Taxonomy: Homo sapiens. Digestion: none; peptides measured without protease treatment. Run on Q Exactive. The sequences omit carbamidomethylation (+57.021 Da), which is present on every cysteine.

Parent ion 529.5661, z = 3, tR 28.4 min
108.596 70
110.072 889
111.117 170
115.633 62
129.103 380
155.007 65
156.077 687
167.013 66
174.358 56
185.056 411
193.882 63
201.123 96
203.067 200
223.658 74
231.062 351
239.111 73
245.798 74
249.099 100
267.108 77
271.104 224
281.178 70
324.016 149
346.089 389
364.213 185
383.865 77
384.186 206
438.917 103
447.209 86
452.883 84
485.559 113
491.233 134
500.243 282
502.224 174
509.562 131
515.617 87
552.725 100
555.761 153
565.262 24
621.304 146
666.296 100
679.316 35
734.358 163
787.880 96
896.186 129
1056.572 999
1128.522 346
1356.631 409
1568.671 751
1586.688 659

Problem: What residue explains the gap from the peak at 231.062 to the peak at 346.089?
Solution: The spacing comes out at 115.027. That corresponds to aspartate (D), residue mass 115.027.

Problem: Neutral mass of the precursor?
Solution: It is 1585.676 Da, since (m/z − 1.00728) × 3 gives that value.

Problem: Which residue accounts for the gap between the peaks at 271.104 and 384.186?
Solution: Delta = 113.082; match: leucine or isoleucine (L/I) (residue mass 113.084).

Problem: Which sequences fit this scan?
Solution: DDDLEHQGGHVLDH (confident, 99%)

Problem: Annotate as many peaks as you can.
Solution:
110.07 → Imm-H
156.08 → y(1)
1586.69 → parent
1356.63 → y(12)
346.09 → b(3)
231.06 → b(2)
1128.52 → y(10)
500.24 → y(9)^2
271.10 → y(2)
384.19 → y(3)
203.07 → a(2)
734.36 → y(7)
555.76 → y(10)-H2O^2
621.30 → y(11)^2
491.23 → y(9)-H2O^2
552.73 → b(10)^2
249.10 → int(EH-H2O)
452.88 → y(12)^3
267.11 → int(EH)